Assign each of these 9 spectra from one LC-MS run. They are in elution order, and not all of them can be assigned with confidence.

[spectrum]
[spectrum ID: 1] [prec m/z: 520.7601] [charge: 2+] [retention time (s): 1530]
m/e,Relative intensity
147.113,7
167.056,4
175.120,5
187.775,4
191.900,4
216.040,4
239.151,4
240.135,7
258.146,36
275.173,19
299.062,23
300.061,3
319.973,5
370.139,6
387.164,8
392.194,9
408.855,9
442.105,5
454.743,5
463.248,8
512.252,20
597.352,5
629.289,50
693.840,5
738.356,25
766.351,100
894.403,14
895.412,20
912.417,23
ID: DDRLEHQK, 80%
Peak identities: y1 at 147.11 | y2-NH3 at 258.15 | y2 at 275.17 | b3-NH3 at 370.14 | b3 at 387.16 | y7 2+ at 463.25 | precursor-NH3 2+ at 512.25 | b5 at 629.29 | a6 at 738.36 | b6 at 766.35 | b7 at 894.40

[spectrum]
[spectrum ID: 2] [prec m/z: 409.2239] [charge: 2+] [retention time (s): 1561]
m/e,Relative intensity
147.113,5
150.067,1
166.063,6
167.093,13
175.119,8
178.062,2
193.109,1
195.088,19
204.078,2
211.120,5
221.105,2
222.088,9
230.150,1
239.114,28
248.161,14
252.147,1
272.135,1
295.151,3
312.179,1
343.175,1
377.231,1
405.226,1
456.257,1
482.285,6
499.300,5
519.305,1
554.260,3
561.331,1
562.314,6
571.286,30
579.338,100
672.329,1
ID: THPGIHR, 80%
Peak identities: y1 at 175.12 | a2 at 211.12 | b2-H2O at 221.11 | b2 at 239.11 | y2-NH3 at 295.15 | y2 at 312.18 | int(HPGI) at 405.23 | y4 at 482.29 | y5-NH3 at 562.31 | y5 at 579.34

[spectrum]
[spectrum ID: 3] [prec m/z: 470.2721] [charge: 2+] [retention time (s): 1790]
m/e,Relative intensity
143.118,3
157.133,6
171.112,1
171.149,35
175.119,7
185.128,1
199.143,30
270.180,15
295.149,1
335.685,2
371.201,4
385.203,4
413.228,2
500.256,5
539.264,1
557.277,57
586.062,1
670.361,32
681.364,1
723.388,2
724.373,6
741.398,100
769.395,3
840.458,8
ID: VIGIGRSTH, 70%
Peak identities: b3 at 270.18 | y6 2+ at 335.69 | y4 at 500.26 | y5-H2O at 539.26 | y5 at 557.28 | y6 at 670.36 | y8 at 840.46

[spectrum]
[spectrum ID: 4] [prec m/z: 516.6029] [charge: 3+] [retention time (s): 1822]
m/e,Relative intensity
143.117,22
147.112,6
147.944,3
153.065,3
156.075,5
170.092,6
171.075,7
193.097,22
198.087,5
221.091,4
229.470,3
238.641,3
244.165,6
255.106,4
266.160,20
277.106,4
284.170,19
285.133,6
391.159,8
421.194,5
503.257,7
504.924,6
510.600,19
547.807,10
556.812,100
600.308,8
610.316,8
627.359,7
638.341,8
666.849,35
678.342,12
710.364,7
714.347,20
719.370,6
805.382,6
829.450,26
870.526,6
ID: no reliable match

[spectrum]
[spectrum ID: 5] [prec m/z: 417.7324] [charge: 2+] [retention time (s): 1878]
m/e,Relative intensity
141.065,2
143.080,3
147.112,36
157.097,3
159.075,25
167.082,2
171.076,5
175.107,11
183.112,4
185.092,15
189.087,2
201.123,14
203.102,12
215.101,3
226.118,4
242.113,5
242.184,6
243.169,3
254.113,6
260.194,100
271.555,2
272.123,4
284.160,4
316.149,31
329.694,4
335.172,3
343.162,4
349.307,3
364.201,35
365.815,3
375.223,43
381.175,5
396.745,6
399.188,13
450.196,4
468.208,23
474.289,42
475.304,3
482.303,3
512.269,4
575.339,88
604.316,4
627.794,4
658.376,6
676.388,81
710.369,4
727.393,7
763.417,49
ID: none found

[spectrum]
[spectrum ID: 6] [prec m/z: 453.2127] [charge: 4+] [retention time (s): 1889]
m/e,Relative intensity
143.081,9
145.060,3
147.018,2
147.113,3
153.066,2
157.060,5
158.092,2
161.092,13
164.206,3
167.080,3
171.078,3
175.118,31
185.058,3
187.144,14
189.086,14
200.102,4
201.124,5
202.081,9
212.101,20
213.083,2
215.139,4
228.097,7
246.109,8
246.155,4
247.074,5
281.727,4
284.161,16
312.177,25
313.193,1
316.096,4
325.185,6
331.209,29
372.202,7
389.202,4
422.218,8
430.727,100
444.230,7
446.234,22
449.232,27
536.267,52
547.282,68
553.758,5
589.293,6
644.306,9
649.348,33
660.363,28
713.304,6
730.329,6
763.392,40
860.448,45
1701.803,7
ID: unknown

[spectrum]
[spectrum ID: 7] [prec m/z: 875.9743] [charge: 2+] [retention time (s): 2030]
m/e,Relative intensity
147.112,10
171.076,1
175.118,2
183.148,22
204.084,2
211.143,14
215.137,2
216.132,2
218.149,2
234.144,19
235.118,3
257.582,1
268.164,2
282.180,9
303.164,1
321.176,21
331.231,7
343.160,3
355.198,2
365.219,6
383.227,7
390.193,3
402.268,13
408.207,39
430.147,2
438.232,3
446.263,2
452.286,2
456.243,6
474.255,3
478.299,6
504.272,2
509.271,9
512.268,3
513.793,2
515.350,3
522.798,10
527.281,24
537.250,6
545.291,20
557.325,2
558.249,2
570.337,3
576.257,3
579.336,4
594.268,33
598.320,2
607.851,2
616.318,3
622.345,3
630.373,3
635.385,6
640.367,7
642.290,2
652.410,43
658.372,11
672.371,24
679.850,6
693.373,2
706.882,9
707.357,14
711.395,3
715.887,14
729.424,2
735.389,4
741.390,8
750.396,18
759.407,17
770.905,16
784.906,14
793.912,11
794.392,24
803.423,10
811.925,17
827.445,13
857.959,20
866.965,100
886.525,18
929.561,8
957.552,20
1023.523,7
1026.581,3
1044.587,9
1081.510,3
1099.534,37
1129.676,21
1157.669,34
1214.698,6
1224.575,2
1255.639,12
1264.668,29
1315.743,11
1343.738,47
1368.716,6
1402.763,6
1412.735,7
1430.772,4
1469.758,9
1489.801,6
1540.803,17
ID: VMIWVKVTSISADSSK, 50%
Peak identities: y1 at 147.11 | y2-H2O at 216.13 | y2 at 234.14 | y3-H2O at 303.16 | y3 at 321.18 | b4-H2O at 512.27 | b9-H2O 2+ at 513.79 | b9 2+ at 522.80 | b10-H2O 2+ at 570.34 | y6-H2O at 576.26 | b10 2+ at 579.34 | y6 at 594.27 | b12 2+ at 658.37 | b13-H2O 2+ at 706.88 | y7 at 707.36 | b13 2+ at 715.89 | b14-H2O 2+ at 750.40 | b14 2+ at 759.41 | b15-H2O 2+ at 793.91 | y8 at 794.39 | precursor-H2O 2+ at 866.97 | a8 at 929.56 | b8 at 957.55 | b9-H2O at 1026.58 | b9 at 1044.59 | a10 at 1129.68 | b10 at 1157.67 | b12 at 1315.74 | a13 at 1402.76 | b13-H2O at 1412.74 | b13 at 1430.77

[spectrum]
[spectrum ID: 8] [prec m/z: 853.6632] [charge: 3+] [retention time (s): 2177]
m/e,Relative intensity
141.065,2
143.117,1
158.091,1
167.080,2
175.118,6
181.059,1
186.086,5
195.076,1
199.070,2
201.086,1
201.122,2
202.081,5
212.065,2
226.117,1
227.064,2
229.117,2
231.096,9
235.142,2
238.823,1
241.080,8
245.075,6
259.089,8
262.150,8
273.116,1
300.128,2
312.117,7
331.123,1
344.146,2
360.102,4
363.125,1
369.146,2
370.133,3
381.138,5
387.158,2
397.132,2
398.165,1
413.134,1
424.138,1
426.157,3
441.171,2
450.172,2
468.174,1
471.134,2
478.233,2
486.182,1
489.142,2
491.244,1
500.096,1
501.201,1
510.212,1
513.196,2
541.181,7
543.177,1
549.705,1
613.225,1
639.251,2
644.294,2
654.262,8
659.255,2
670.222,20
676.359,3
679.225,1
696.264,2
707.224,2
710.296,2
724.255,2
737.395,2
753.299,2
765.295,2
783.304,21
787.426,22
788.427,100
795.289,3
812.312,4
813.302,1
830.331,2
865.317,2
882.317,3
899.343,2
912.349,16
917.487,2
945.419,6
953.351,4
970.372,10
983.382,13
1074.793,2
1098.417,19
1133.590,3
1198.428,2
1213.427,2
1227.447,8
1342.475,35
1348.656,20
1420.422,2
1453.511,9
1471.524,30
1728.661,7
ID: none found

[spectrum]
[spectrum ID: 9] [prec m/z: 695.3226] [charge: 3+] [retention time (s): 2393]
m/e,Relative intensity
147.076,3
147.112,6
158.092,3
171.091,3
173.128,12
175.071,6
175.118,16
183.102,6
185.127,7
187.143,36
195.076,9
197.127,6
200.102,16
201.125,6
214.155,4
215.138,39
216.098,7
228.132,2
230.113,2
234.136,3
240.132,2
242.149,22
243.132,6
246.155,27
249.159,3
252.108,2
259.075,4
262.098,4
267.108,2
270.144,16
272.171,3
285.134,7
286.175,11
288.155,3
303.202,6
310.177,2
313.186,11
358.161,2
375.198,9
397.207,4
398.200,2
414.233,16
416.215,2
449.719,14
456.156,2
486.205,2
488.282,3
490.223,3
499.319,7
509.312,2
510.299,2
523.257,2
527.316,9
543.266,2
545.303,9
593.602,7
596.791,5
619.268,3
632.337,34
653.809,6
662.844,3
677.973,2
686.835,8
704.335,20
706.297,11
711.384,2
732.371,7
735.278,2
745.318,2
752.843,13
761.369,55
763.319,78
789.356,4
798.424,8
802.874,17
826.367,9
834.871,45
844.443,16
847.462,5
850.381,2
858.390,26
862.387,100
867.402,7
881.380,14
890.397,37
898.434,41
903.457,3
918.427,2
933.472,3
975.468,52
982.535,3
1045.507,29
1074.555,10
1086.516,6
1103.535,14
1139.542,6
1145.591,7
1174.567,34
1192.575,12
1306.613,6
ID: unassigned
Several fragments fit a peptide of similar m/z: TLAQIVGSEDEAR, 2+, precursor 694.85. Ions: y1 at 175.12 | b2 at 215.14 | y2 at 246.16 | b3 at 286.18 | y3 at 375.20 | b4 at 414.23 | y4 at 490.22 | b5 at 527.32 | y5 at 619.27 | y6 at 706.30 | y7 at 763.32 | y8 at 862.39 | y9 at 975.47 | y10 at 1103.54 | y11 at 1174.57

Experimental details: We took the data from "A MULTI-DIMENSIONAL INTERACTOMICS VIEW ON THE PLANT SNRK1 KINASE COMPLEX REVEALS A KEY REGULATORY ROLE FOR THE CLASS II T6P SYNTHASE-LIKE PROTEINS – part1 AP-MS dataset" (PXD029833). Sample from Arabidopsis thaliana. The study maps the protein interaction landscape of the plant SnRK1 kinase complex in Arabidopsis. This part holds affinity purification–mass spectrometry runs of GSrhino-tagged SnRK1 subunits and interactors, expressed in cell cultures or seedlings, with some experiments using DSP cross-linking or digitonin. The peptides result from digestion with trypsin.